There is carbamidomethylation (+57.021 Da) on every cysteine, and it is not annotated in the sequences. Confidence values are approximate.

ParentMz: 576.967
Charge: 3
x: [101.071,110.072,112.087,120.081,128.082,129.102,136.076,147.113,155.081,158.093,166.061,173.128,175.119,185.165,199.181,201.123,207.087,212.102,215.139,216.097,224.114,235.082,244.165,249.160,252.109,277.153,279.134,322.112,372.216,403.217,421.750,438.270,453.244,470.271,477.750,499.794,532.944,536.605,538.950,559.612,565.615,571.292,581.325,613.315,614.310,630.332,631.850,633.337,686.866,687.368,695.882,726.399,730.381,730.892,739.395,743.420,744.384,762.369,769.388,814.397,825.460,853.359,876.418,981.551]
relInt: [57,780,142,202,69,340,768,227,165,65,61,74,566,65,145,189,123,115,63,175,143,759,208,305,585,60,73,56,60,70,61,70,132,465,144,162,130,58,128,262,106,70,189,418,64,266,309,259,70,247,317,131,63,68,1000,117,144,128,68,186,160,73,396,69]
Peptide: NHSQTYGVVIGGANRR 0.99
Molecular formula: C72H117N27O23
Calculated monoisotopic mass: 1727.8816 Da
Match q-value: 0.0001
Taxon: Neurospora crassa
Measured neutral mass: 1727.879 Da
Residues the ladder does not order: G7-V8, I10-R15
Ion assignments:
* 101.07 = imm Q
* 110.07 = imm H
* 112.09 = imm R-NH3
* 136.08 = imm Y
* 158.09 = y1-NH3
* 175.12 = y1
* 216.10 = int SQ
* 224.11 = a2
* 235.08 = b2-NH3
* 252.11 = b2
* 322.11 = b3-NH3
* 372.22 = y7²⁺
* 421.75 = y8²⁺
* 499.79 = y10²⁺
* 538.95 = y15³⁺
* 571.29 = precursor-NH3³⁺
* 581.33 = y11²⁺
* 613.32 = y6-NH3
* 631.85 = y12²⁺
* 686.87 = y13-H2O²⁺
* 687.37 = y13-NH3²⁺
* 695.88 = y13²⁺
* 726.40 = y7-NH3
* 730.38 = y14-H2O²⁺
* 739.40 = y14²⁺
* 743.42 = y7
* 825.46 = y8-NH3
* 981.55 = y10-NH3

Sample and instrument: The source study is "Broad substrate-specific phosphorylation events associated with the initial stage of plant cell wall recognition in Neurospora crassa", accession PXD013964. Taxon: Neurospora crassa. The digest was prepared with trypsin. MS instrument: Q Exactive.